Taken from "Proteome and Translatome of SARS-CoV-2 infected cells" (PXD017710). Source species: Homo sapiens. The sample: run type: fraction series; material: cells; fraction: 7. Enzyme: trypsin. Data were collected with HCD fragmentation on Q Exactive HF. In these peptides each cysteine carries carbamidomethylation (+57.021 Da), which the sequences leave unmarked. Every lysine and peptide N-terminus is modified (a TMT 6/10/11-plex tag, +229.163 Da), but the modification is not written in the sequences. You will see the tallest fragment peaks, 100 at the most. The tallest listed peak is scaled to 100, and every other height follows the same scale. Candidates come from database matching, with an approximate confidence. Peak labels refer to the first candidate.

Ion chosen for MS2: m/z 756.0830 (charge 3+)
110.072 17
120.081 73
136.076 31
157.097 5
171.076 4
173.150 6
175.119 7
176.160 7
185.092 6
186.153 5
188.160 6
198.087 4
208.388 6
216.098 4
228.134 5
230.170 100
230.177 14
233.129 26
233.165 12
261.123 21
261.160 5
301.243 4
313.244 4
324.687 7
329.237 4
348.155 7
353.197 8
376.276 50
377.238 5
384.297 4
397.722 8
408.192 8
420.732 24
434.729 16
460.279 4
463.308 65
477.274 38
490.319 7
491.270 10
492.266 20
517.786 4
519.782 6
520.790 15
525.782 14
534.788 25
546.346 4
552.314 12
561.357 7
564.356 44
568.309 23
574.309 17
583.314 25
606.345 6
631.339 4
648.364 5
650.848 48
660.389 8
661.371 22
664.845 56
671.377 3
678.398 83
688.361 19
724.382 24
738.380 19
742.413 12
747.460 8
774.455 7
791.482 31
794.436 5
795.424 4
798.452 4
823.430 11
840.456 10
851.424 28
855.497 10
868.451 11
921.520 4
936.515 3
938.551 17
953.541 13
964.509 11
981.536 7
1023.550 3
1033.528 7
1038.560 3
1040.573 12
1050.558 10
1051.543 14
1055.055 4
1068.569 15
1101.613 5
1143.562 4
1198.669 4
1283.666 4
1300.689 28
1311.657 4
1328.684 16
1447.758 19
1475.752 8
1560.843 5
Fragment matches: 376.276 is y1; 463.308 is y2; 564.356 is y3; 678.398 is y4; 791.482 is y5; 938.551 is y6; 1101.613 is y7; 1198.669 is y8; 377.238 is b1; 492.266 is b2; 648.364 is b3; 324.687 is b3++; 353.197 is b4++; 868.451 is b5; 434.729 is b5++; 981.536 is b6; 491.270 is b6++; 1068.569 is b7; 534.788 is b7++; 583.314 is b8++; 1328.684 is b9; 664.845 is b9++; 1475.752 is b10; 738.380 is b10++; 546.346 is y3-H2O; 660.389 is y4-H2O; 661.371 is y4-NH3; 774.455 is y5-NH3; 921.520 is y6-NH3; 631.339 is b3-NH3; 688.361 is b4-NH3; 851.424 is b5-NH3; 964.509 is b6-NH3; 1050.558 is b7-H2O; 1051.543 is b7-NH3; 525.782 is b7-H2O++; 574.309 is b8-H2O++; 1311.657 is b9-NH3; 840.456 is a5; 953.541 is a6; 1040.573 is a7; 1300.689 is a9; 1447.758 is a10; 157.097 is SP-CO internal; 185.092 is SP internal; 198.087 is NT-H2O internal; 216.098 is NT internal; 228.134 is IN internal; 233.129 is PY-CO internal; 233.165 is FI-CO internal; 261.123 is PY internal; 261.160 is FI internal; 348.155 is SPY internal; 408.192 is PYF internal; 120.081 is Imm-F; 136.076 is Imm-Y; 230.170 is tag ion
Candidate peptides:
* FDRGYISPYFINTSK - 0.99
Molecular formula: C101[13C]8H162N22[15N]2O28; Calculated monoisotopic mass: 2265.2199 Da; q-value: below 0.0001; Source protein: 60 kDa heat shock protein, mitochondrial (HSPD1, P10809); Protein positions: 219-233; Precursor neutral mass: 2265.227 Da; Order not shown by the fragments: none